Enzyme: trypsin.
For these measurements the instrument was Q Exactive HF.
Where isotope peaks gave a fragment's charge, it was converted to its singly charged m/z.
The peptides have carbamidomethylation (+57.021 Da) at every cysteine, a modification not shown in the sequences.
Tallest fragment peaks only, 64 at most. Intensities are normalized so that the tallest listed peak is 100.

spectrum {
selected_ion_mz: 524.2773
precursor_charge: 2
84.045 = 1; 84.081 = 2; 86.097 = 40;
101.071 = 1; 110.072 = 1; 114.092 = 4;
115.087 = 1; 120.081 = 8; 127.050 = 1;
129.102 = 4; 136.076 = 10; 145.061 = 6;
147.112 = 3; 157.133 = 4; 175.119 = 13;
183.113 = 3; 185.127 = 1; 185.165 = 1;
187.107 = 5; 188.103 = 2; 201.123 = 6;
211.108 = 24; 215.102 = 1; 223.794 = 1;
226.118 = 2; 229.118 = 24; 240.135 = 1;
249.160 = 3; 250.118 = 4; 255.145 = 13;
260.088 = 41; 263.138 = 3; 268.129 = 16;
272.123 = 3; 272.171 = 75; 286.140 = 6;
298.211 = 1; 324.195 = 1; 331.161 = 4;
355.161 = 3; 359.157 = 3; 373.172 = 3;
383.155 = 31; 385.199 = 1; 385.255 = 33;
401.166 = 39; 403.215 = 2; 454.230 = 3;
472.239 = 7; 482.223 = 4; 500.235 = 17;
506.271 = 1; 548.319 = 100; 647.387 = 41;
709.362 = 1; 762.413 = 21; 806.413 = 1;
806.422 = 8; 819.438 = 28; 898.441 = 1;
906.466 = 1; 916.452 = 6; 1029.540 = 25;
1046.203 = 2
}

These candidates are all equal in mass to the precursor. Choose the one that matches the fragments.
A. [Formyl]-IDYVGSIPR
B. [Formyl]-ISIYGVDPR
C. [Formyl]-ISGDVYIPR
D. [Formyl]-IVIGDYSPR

Final answer: C, [Formyl]-ISGDVYIPR.

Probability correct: 0.85
Peak annotations: immonium L/I = 86.097, a1 = 114.092, internal-SG-H2O = 127.050, immonium Y = 136.076, internal-SG = 145.061, y1 = 175.119, internal-DV-CO = 187.107, a2 = 201.123, b2-H2O = 211.108, internal-DV = 215.102, b2 = 229.118, y2-NH3 = 255.145, internal-SGD = 260.088, internal-VY = 263.138, b3-H2O = 268.129, internal-GDV = 272.123, y2 = 272.171, b3 = 286.140, y5²⁺ = 324.195, internal-SGDV = 359.157, a4 = 373.172, b4-H2O = 383.155, y3 = 385.255, b4 = 401.166, a5 = 472.239, b5-H2O = 482.223, b5 = 500.235, y4 = 548.319, y5 = 647.387, y6 = 762.413, y7 = 819.438, y8 = 906.466